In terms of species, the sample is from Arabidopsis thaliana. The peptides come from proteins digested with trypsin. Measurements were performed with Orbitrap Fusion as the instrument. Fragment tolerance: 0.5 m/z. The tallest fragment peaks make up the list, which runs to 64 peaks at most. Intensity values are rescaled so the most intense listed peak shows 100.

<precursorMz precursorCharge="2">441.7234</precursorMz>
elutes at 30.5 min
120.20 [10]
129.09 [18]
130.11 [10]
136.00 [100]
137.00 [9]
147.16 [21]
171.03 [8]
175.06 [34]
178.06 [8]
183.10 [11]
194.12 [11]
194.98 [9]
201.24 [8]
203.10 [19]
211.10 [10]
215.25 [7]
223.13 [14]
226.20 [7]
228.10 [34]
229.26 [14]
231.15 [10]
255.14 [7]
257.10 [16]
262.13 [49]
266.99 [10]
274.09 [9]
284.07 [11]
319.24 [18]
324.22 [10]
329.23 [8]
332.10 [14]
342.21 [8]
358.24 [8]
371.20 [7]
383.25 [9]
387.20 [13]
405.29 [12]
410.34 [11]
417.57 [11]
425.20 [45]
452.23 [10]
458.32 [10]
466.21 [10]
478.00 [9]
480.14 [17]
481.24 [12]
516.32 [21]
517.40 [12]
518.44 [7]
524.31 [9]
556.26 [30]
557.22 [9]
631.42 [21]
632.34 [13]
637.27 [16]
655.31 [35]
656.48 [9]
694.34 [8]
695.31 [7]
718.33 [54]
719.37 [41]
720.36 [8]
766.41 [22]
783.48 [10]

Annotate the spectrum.
136.00 is immonium Y | 718.33 is b6-H2O | 262.13 is y2 | 425.20 is y3 | 655.31 is y5 | 228.10 is b2 | 556.26 is y4 | 147.16 is y1 | 129.09 is y1-H2O | 637.27 is y5-H2O | 211.10 is b2-NH3 | 783.48 is y6 | 458.32 is b4 | 557.22 is y4 isotope | 656.48 is y5 isotope

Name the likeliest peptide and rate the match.
VQVMYDK
Estimated confidence: almost certain, 99%

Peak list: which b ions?
b2 and b4.

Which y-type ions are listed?
y1, y2, y3, y4, y5 and y6.